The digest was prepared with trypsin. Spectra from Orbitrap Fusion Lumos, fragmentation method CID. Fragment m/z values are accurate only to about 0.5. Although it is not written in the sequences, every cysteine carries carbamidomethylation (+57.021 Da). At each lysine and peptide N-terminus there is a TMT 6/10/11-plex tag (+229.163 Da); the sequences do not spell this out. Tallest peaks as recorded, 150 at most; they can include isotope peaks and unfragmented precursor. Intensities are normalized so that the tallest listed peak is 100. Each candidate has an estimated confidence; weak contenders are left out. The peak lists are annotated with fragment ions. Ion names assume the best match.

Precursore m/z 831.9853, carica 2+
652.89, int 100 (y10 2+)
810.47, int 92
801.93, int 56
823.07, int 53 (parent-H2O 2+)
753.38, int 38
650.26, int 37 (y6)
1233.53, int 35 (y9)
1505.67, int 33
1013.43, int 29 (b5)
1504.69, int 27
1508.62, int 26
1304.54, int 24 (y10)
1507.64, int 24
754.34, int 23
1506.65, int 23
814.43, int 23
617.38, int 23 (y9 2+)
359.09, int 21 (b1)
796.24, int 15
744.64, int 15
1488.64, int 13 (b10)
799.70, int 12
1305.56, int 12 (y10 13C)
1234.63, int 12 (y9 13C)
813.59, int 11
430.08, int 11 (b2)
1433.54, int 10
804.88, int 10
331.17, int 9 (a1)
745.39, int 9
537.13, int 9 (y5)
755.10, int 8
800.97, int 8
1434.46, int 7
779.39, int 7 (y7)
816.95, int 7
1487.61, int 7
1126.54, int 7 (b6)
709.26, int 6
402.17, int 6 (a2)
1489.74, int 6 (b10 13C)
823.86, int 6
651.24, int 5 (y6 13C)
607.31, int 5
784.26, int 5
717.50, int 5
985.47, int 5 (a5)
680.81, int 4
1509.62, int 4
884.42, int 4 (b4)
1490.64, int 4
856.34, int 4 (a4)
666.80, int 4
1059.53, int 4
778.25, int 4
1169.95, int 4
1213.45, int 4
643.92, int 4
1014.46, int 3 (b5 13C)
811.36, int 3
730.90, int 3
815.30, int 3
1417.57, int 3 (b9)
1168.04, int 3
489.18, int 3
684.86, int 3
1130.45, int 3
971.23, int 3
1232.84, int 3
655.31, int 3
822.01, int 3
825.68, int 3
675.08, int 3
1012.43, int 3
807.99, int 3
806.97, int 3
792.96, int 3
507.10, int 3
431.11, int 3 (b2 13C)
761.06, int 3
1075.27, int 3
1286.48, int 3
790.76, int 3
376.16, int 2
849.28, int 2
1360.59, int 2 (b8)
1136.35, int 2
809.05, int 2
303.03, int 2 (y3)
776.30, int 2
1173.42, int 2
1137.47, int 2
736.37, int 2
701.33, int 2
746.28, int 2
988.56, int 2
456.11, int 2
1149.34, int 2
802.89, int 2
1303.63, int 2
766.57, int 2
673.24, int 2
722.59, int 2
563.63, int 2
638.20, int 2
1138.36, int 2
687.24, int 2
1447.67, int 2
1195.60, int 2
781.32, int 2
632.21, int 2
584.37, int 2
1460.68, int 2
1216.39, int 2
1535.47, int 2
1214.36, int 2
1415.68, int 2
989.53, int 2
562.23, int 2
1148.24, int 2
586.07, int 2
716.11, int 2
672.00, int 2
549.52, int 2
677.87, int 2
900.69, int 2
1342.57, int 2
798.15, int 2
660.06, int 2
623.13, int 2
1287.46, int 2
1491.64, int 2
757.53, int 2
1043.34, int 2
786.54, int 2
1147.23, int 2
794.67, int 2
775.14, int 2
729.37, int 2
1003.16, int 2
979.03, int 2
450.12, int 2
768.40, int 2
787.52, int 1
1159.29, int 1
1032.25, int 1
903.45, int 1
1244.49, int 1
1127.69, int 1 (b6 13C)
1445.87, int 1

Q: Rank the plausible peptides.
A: EAPKELSFGAR (99%)

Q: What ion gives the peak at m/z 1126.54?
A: The m/z 1126.54 peak is b6, meaning the first 6 residues (EAPKEL), charge 1+.